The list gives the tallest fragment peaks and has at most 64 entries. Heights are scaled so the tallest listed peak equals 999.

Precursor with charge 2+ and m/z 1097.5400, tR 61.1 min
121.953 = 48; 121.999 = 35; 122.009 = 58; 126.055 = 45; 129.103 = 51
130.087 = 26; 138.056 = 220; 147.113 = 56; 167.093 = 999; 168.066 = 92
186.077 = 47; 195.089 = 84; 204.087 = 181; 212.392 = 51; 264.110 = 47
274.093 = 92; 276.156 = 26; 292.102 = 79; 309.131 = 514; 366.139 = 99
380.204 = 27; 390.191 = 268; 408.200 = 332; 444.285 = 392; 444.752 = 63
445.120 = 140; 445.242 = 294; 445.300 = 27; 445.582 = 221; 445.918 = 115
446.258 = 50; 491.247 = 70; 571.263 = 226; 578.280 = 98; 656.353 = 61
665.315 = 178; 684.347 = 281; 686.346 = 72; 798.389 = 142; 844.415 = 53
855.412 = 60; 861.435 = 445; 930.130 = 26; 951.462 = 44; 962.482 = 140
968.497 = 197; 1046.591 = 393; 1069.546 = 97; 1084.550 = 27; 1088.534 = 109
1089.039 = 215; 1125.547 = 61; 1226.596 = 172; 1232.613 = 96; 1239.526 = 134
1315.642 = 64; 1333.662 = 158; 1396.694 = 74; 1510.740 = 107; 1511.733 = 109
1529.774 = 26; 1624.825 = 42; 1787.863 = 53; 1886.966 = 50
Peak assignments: 129.103 [y1-H2O], 130.087 [y1-NH3], 147.113 [y1], 167.093 [a1], 276.156 [y2], 292.102 [b2-NH3], 309.131 [b2], 380.204 [a3], 408.200 [b3], 491.247 [y4], 571.263 [b4], 578.280 [y5], 656.353 [a5], 665.315 [y6], 684.347 [b5], 798.389 [b6], 844.415 [y8-NH3], 855.412 [b7], 861.435 [y8], 951.462 [b8-NH3], 962.482 [y9], 968.497 [b8], 1069.546 [b9], 1088.534 [prec-H2O^2+], 1089.039 [prec-NH3^2+], 1125.547 [y10], 1226.596 [y11], 1232.613 [b10], 1315.642 [b11-H2O], 1333.662 [b11], 1396.694 [y13], 1510.740 [y14], 1511.733 [y14 iso1], 1529.774 [b13], 1787.863 [b16-NH3]
Shortlist:
#1 H[+57.0215]NVYINGITYTPVSSTNEK 70%
#2 [+57.0215]-HNVYINGITYTPVSSTNEK 15%
Positional isomers that this scan does not fully resolve.
From protein: Alpha-2-macroglobulin (A2M, P01023) | Protein's organism: Homo sapiens | Precursor neutral mass: 2193.065 Da

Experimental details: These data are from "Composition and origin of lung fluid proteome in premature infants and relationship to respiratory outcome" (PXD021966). Material from Homo sapiens was analysed. Peptides were produced with trypsin as the protease. How were the spectra acquired? On Q Exactive, using HCD.